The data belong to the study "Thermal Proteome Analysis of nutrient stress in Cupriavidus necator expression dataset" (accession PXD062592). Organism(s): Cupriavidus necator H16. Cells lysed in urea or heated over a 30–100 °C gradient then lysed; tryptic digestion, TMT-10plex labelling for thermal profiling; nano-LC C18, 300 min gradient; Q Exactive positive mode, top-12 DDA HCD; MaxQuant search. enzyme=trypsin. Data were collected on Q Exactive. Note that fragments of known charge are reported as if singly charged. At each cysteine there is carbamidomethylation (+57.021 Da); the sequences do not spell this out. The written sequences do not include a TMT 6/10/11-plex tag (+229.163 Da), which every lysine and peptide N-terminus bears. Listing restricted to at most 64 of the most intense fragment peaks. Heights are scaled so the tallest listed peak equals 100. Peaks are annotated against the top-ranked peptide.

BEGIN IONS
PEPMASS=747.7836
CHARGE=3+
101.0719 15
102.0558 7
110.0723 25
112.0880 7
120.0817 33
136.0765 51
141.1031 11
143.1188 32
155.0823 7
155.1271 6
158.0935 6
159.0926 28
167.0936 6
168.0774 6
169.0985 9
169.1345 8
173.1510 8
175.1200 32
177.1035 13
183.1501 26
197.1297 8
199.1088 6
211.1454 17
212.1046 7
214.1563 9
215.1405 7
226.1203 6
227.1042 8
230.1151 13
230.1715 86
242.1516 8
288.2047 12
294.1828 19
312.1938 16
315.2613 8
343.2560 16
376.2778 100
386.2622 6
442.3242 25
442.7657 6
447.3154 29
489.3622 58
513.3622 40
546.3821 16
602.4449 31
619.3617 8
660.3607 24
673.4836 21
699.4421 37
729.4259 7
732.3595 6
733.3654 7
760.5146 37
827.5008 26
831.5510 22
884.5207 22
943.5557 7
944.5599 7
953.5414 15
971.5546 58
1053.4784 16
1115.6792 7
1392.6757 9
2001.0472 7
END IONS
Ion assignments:
376.2778 y1
489.3622 y2
602.4449 y3
673.4836 y4
760.5146 y5
831.5510 y6
343.2560 b1
442.3242 b2
513.3622 b3
699.4421 b4
827.5008 b5
884.5207 b6
971.5546 b7
953.5414 b7-H2O
315.2613 a1
943.5557 a7
183.1501 PL-CO internal
197.1297 LT-H2O internal
211.1454 PL internal
212.1046 TQ-H2O internal
215.1405 LT internal
230.1151 TQ internal
294.1828 PLT-H2O internal
312.1938 PLT internal
101.0719 immonium Q
159.0926 immonium W
230.1715 tag ion
944.5599 a7 iso1
Peptide candidates:
* IVAWQGSPLTQASALIK: firm
Precursor mass error: -0.4 ppm | Intensity explained: 62% | Backbone bonds with an ion: 13 of 16 | Protein match: Zinc metalloprotease (rseP, Q0KA23) | Species: Cupriavidus necator | Order taken from the database: P8-Q11